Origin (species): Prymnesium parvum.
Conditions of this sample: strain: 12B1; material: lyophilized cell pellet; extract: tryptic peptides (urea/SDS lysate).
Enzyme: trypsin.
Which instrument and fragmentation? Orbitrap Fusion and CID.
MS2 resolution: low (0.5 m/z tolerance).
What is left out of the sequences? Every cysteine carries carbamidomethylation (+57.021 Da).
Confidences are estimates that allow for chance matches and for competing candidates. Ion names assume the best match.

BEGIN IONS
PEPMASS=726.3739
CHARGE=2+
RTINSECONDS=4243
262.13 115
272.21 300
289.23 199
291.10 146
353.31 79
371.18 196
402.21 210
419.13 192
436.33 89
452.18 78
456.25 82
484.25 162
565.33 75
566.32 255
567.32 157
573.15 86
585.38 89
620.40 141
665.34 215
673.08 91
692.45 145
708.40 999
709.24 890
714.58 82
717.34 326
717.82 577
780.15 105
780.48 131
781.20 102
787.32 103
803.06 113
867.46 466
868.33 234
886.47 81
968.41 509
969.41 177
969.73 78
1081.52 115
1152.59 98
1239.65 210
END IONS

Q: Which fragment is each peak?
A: y3 +GGR = 289.23 | y4 +Y = 452.18 | y5 +N = 566.32 | y6 +V = 665.34 | y7 +D = 780.48 | y8 +S = 867.46 | y9 +T = 968.41 | y10 +L = 1081.52 | y11 +A = 1152.59 | y12 +S = 1239.65 | y12 2+ = 620.40 | b4 = 371.18 | b5 +L = 484.25 | b6 +T = 585.38 | b8 +SD = 787.32 | b9 +V = 886.47 | b4-H2O = 353.31 | a3 = 272.21 | a5 = 456.25 | parent-H2O 2+ = 717.82 | y8 isotope = 868.33 | y9 isotope = 969.41

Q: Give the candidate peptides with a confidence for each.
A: VISALTSDVNYGGR
Probability: 0.99